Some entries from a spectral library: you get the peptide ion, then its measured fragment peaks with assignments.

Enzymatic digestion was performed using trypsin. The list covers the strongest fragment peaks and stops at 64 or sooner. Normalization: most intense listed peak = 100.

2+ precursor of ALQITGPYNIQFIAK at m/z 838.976
101.071 = 80 immonium Q
110.071 = 10
120.081 = 28 immonium F
129.093 = 34
136.076 = 24 immonium Y
147.109 = 20
157.129 = 57
185.129 = 59 b2
197.127 = 11
199.153 = 17
214.150 = 25
216.097 = 18
218.151 = 16 y2
242.150 = 32 internal LQ
249.156 = 13
294.181 = 10
313.187 = 94 b3
325.185 = 18
343.188 = 10
426.268 = 11 b4
478.301 = 18 y4
527.313 = 9 b5
606.361 = 26 y5
629.298 = 16
636.335 = 14
646.319 = 10
704.352 = 16
719.456 = 11 y6
735.403 = 10
742.370 = 13
746.356 = 10
757.378 = 19
763.372 = 9 internal PYNIQF
774.374 = 10
803.378 = 13
820.387 = 14
833.493 = 16 y7
845.449 = 14
876.454 = 11
904.421 = 10
916.459 = 12
921.447 = 10
932.482 = 26
995.525 = 10
1045.558 = 22
1047.547 = 12
1093.604 = 57 y9
1109.547 = 11
1150.627 = 98 y10
1201.680 = 10
1201.693 = 18
1251.674 = 100 y11
1364.746 = 35 y12
1392.672 = 11
1427.863 = 11
1474.799 = 16 y13-18
1510.903 = 11
1574.892 = 12
1623.996 = 14
1853.050 = 11
1950.029 = 11
1968.084 = 26
2015.073 = 19
2032.065 = 21
Confidence in the match: 99%

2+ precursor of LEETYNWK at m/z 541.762
110.071 = 35
120.081 = 29
129.099 = 84
130.073 = 28
136.076 = 46 immonium Y
141.089 = 6
145.078 = 5
147.109 = 33
159.092 = 22 immonium W
171.107 = 15
175.119 = 20
183.131 = 17
185.122 = 13
187.116 = 15
197.128 = 11
199.129 = 13
201.122 = 10
201.155 = 10
203.103 = 27
203.118 = 8
207.098 = 8
211.127 = 8
213.102 = 9
215.139 = 100 a2
217.112 = 9
228.137 = 12
231.107 = 8
243.134 = 46 b2
246.182 = 5
251.108 = 8
253.166 = 7
268.155 = 6
273.135 = 9 internal NW-28
278.115 = 11 internal YN
285.215 = 8
296.133 = 9
301.128 = 6 internal NW
333.192 = 31 y2
379.156 = 7
397.211 = 6
428.263 = 5
430.210 = 10 y3-17
447.236 = 30 y3
467.197 = 5
503.295 = 12
507.280 = 11
525.308 = 13
533.276 = 6
593.269 = 14 y4-17
610.299 = 24 y4
616.383 = 13
659.349 = 20
711.345 = 34 y5
753.427 = 7
778.377 = 8
805.346 = 9
822.373 = 27 y6-18
840.388 = 83 y6
853.453 = 5
868.461 = 5
925.476 = 5
951.413 = 19 y7-18
969.432 = 47 y7
1081.578 = 41
Confidence in the match: 99%

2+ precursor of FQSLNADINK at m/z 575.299
103.108 = 4
120.081 = 100 immonium F
129.100 = 40
130.073 = 12
136.075 = 6
147.105 = 17
159.088 = 3
165.102 = 39
169.108 = 5
171.090 = 6
173.119 = 7
175.118 = 8
183.118 = 3
187.140 = 26
199.095 = 4
201.119 = 7
201.142 = 8
204.134 = 6
213.130 = 7
215.137 = 8
219.135 = 16
226.116 = 5
240.131 = 5
242.095 = 7
244.133 = 7 y2-17
253.149 = 4
259.109 = 11 b2-17
261.156 = 14 y2
263.106 = 21
272.139 = 10 y5-17^2
276.135 = 18 b2
285.196 = 5
286.135 = 3
301.139 = 7
315.168 = 3 internal SLN
317.212 = 3
345.165 = 5
363.169 = 6 b3
374.240 = 9 y3
414.197 = 4 internal LNAD
489.268 = 9 y4
501.234 = 10
540.240 = 4
557.268 = 7
560.305 = 9 y5
588.339 = 5
614.318 = 5
657.321 = 5 y6-17
674.347 = 16 y6
680.342 = 5
699.365 = 4
728.360 = 3
787.436 = 10 y7
841.406 = 3
841.409 = 3
856.442 = 7
874.464 = 52 y8
878.475 = 13
908.521 = 4
984.516 = 6 y9-18
985.499 = 10 y9-17
1132.573 = 7
1378.749 = 4
1507.790 = 8
Confidence in the match: 99%

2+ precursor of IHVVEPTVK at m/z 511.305
102.055 = 20 immonium E
110.071 = 100 immonium H
116.070 = 11
120.080 = 30
127.082 = 20
129.099 = 73
130.078 = 27
136.076 = 35
141.087 = 8
143.110 = 53
147.110 = 43
155.086 = 24
156.082 = 16
159.085 = 11
166.061 = 56
171.099 = 62
173.115 = 10
175.117 = 26
183.115 = 11
187.100 = 11
199.131 = 21
201.111 = 11
204.134 = 9
209.137 = 17
213.112 = 9
223.155 = 22 a2
226.124 = 12
228.136 = 12
234.124 = 29
237.135 = 19
244.129 = 23
246.183 = 11 y2
251.146 = 90
272.134 = 10
289.162 = 21
345.648 = 20
350.218 = 27 b3
417.247 = 10
429.248 = 15 b8-18^2
444.283 = 59 y4
465.248 = 11 internal HVVE
478.202 = 10
485.274 = 15
488.285 = 24
493.250 = 9
551.256 = 18
573.327 = 13 y5
578.330 = 15 b5
601.777 = 17
617.326 = 17
622.295 = 15
663.350 = 9
666.282 = 21
672.391 = 52 y6
690.288 = 45
742.395 = 11
745.382 = 10
753.428 = 82
771.462 = 99 y7
842.385 = 12
850.480 = 65
852.337 = 23
908.522 = 74 y8
909.363 = 63
Confidence in the match: 99%